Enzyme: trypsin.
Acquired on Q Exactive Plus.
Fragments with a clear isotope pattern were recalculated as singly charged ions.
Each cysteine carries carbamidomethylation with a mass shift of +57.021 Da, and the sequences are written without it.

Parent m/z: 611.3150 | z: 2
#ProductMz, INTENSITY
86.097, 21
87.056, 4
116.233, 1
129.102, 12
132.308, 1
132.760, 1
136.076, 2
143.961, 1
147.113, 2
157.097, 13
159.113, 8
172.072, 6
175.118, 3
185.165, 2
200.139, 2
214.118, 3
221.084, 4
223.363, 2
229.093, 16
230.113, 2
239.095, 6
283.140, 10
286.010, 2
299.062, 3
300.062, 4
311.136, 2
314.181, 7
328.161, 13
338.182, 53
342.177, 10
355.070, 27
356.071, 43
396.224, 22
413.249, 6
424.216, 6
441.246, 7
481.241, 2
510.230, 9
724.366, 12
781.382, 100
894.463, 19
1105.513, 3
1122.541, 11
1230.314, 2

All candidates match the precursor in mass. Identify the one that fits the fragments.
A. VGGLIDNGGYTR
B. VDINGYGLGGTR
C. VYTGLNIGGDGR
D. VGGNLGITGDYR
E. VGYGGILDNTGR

It's D: VGGNLGITGDYR. The b and y ions that match come to 4 for A, 2 for B, 2 for C, 11 for D and 3 for E.

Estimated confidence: firm
Matched peaks:
imm. L/I	86.097
imm. N	87.056
a2	129.102
imm. Y	136.076
b2	157.097
int(GN)	172.072
y1	175.118
b3	214.118
int(GGN)	229.093
b4-NH3	311.136
b4	328.161
y2	338.182
int(GGNL)	342.177
a5	413.249
b5-NH3	424.216
b5	441.246
b6-NH3	481.241
y4	510.230
y6	724.366
y7	781.382
y8	894.463
y11-NH3	1105.513
y11	1122.541